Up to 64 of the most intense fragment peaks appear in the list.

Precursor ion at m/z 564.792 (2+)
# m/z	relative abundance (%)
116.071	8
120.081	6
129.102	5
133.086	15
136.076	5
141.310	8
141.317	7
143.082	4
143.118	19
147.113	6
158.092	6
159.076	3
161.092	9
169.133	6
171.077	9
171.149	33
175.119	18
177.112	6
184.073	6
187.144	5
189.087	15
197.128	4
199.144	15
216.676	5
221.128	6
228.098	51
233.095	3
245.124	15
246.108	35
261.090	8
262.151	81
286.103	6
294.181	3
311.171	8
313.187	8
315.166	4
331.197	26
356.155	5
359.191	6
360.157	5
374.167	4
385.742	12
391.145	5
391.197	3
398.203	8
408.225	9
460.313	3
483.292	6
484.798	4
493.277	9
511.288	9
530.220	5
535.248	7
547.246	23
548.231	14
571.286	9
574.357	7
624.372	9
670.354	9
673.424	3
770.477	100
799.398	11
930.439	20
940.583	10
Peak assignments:
F immonium	120.081
y1-H2O	129.102
Y immonium	136.076
y1	147.113
a2	171.149
b2	199.144
y2	294.181
y3-NH3	391.197
y3	408.225
y4	571.286
y5	670.354
y6	799.398
y7	930.439
Likeliest peptide: VVMEVYNFK (almost certain)
Matched intensity: 17%
Backbone bonds with an ion: 7 of 8
Protein's organism: Phaffia rhodozyma
Precursor neutral mass: 1127.569 Da
Residues the ladder does not order: none
Looks chimeric with: STGIPVNSLLK, 2+, precursor 564.84. Ions: b2 189.087, b3 246.108, b4 359.191, y4 460.313, y5 574.357, y6 673.424, y7 770.477, y9 940.583

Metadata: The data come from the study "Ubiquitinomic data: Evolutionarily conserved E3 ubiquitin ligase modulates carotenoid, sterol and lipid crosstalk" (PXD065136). The biological material was derived from Phaffia rhodozyma. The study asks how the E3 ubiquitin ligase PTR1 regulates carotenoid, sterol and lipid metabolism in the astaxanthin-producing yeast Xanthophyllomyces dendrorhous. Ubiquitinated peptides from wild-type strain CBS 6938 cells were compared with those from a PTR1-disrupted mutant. Conditions of this sample: strain: CBS 6938; genotype: wild type; material: cells; time: 12 h culture; extract: K-ε-GG ubiquitin remnant peptide enrichment. The peptides result from digestion with trypsin. Tandem mass spectra were obtained on Q Exactive HF-X by means of HCD fragmentation.